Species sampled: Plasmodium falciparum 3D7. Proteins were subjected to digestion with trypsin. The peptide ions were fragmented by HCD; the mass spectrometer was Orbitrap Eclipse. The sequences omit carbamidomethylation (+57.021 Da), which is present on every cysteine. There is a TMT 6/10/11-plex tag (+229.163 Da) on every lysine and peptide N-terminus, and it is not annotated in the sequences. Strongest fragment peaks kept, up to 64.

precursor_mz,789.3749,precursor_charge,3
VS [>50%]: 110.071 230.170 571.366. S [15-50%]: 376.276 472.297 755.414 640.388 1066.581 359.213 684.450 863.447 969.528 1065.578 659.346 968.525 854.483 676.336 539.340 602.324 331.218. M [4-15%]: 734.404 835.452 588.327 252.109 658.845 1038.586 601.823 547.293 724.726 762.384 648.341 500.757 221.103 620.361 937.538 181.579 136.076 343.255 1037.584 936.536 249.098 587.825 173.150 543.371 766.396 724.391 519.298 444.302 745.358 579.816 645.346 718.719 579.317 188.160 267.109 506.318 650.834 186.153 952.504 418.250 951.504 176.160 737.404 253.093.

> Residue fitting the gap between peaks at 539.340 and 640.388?
Difference 101.048, in line with threonine (T) (residue mass 101.048).

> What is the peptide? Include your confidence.
- ELVIS[Phospho]S[Phospho]NEHNVDTYK - secure, 99%

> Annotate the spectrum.
ion	m/z
immonium H	110.071
immonium Y	136.076
tag ion	230.170
int EH-H2O	249.098
int HN	252.109
int EH	267.109
a1+	331.218
b1+	359.213
y1+	376.276
a2+	444.302
b2+	472.297
y2+	539.340
a3+	543.371
b3+	571.366
y3+	640.388
b4+	684.450
y4-H2O+	737.404
y4+	755.414
y5+	854.483
y6-NH3+	951.504
y6-NH3+ isotope	952.504
y6+	968.525

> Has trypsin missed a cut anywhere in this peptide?
No.